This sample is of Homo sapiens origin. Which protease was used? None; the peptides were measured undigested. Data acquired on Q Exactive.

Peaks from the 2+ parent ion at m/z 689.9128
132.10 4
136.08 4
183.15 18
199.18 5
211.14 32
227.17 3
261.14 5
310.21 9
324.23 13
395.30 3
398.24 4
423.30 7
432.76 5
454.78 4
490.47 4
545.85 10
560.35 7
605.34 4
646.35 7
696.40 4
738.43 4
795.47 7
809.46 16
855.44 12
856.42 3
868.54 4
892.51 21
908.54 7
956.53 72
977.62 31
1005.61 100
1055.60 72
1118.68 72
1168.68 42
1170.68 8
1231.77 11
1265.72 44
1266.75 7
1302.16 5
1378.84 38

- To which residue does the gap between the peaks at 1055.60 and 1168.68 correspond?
  Observed 113.08, residue mass 113.08, matched to leucine or isoleucine (L/I).

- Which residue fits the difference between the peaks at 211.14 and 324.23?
  The gap is 113.09, which matches leucine or isoleucine (L/I), residue mass 113.08.

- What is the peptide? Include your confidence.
  LPIVFARAHLIE (confident, 99%)

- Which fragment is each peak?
  183.15 a2 | 199.18 int LI-CO | 211.14 b2 | 227.17 int LI | 261.14 y2 | 310.21 int PIV | 324.23 b3 | 395.30 a4 | 423.30 b4 | 738.43 y6 | 809.46 y7 | 868.54 b8 | 956.53 y8 | 1055.60 y9 | 1118.68 b10 | 1168.68 y10 | 1231.77 b11